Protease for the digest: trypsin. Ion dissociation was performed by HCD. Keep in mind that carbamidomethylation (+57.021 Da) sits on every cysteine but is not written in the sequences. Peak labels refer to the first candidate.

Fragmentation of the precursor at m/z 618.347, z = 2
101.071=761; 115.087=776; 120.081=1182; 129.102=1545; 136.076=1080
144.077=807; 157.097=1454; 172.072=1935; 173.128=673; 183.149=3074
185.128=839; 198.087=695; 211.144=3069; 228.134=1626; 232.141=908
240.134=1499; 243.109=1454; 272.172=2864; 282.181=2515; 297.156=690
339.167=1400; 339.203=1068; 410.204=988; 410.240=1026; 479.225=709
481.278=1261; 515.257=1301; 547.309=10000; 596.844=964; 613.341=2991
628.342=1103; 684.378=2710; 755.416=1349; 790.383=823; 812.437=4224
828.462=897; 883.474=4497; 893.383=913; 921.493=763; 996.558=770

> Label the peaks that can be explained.
232.141 -> y2 +GR, 613.341 -> y7, 684.378 -> y8 +A, 755.416 -> y9 +A, 812.437 -> y10 +G, 883.474 -> y11 +A, 996.558 -> y12 +L, 547.309 -> y13²⁺ +P, 240.134 -> b2 +(carb)-VP, 481.278 -> b5 +LAG, 115.087 -> a1, 183.149 -> int(PL-CO), 185.128 -> int(LA), 211.144 -> int(PL), 228.134 -> int(GIG), 282.181 -> int(PLA), 339.203 -> int(PLAG), 410.240 -> int(PLAGA)

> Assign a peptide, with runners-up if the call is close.
(carb)-VPLAGAAGGPGIGR
Match probability: 0.99

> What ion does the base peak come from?
The peak at m/z 547.309 is y13²⁺: the last 13 residues (PLAGAAGGPGIGR), charge 2+.